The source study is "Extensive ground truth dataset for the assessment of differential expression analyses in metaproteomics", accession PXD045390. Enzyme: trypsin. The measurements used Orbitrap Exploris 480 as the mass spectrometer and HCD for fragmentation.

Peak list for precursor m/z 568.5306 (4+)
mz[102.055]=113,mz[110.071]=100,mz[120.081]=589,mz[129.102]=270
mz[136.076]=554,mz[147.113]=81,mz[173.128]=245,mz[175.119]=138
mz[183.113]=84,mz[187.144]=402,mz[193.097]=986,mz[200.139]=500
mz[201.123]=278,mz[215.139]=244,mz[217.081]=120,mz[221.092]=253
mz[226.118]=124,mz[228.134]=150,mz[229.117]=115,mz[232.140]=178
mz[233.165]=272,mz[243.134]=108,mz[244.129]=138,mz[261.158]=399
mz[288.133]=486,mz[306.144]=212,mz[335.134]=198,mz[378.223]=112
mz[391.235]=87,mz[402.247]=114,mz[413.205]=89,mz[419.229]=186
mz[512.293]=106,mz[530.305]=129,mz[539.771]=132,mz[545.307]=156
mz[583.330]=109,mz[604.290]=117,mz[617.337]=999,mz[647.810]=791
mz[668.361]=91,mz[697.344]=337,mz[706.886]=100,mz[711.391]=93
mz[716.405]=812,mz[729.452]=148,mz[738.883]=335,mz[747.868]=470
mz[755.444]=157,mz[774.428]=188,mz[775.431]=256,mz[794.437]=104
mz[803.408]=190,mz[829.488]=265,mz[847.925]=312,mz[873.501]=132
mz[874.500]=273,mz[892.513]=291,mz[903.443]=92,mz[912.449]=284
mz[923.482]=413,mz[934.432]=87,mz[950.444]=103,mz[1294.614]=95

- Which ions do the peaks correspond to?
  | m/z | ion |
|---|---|
| 193.097 | a2 |
| 647.810 | y11²⁺ |
| 136.076 | Y immonium |
| 747.868 | y13²⁺ |
| 697.344 | y12²⁺ |
| 847.925 | y15²⁺ |
| 912.449 | y16²⁺ |
| 221.092 | b2 |
| 335.134 | b3 |
| 175.119 | y1 |
| 539.771 | y9²⁺ |
| 604.290 | y10²⁺ |
| 102.055 | E immonium |
| 583.330 | y5 |
| 512.293 | y4 |
| 110.071 | H immonium |
| 1294.614 | b12 |
| 711.391 | y6 |
| 903.443 | y16-H2O²⁺ |

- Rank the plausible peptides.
  GYNIESLTVSETEHQAHLSR
Probability: 99%
Alternative assignments: none found
Likely co-fragmented peptide: GTFLVSQAVGR, charge 2, m/z 567.82; its peaks: y2 232.140, b3 306.144, y4 402.247, b4 419.229, y5 530.305, y6 617.337, y7 716.405, y8 829.488